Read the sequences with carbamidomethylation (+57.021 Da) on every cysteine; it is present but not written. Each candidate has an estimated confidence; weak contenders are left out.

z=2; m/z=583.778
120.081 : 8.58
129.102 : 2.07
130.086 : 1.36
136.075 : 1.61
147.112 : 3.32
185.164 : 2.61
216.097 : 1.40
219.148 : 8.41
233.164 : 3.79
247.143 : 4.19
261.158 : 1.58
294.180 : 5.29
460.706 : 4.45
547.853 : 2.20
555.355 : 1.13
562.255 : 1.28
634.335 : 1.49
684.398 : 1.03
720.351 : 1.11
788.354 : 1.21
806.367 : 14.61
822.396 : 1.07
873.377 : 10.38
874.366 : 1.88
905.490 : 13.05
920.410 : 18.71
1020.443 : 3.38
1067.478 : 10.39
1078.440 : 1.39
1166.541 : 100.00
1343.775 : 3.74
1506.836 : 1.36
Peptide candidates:
1. VFNPYTEFK + a sodium ion in place of a proton (+21.982 Da) (site open) [90%]
Peak annotations: 120.081 -> imm. F, 129.102 -> y1-H2O, 130.086 -> y1-NH3, 136.075 -> imm. Y, 147.112 -> y1, 219.148 -> a2, 247.143 -> b2, 294.180 -> y2, 460.706 -> y7^2, 788.354 -> y6-H2O, 806.367 -> y6, 873.377 -> b7, 920.410 -> y7, 1020.443 -> b8, 1067.478 -> y8, 1166.541 -> precursor

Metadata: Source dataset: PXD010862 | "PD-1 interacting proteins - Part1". Species sampled: Mus musculus. Conditions of this sample: material: CD4+ effector T cells; extract: Strep-Tactin affinity purification of PD-1 complexes. Proteolytic enzyme: trypsin. Instrument used: Orbitrap Fusion Lumos. The software merged each recognised isotope cluster into one peak at charge 1.